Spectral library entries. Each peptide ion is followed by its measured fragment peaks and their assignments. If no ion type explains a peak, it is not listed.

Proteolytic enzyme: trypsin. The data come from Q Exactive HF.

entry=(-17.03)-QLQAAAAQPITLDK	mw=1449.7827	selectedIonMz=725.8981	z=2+
Peak m/z | Abund | label
101.071 | 16 | Imm-Q
129.102 | 9 | y1-H2O
130.085 | 4 | y1-NH3
147.112 | 9 | y1
183.149 | 9 | internal PI-CO
197.127 | 10 | a2
200.103 | 8 | internal QA
211.144 | 8 | internal PI
225.123 | 11 | b2
226.117 | 4 | internal QP
242.148 | 4 | internal LQ
262.138 | 9 | y2
271.137 | 6 | internal QAA
294.178 | 5 | internal PIT-H2O
312.190 | 9 | internal PIT
325.183 | 4 | a3
339.201 | 3 | internal QPI
353.180 | 100 | b3
375.223 | 6 | y3
396.221 | 3 | a4
407.191 | 2 | b4-NH3
424.217 | 64 | b4
476.270 | 20 | y4
495.254 | 35 | b5
540.301 | 9 | internal PITLD
566.291 | 13 | b6
668.390 | 3 | y6-H2O
686.405 | 51 | y6
797.433 | 10 | y7-NH3
885.501 | 19 | y8
956.537 | 24 | y9
1027.575 | 13 | y10
$$$$
Probability correct: 99%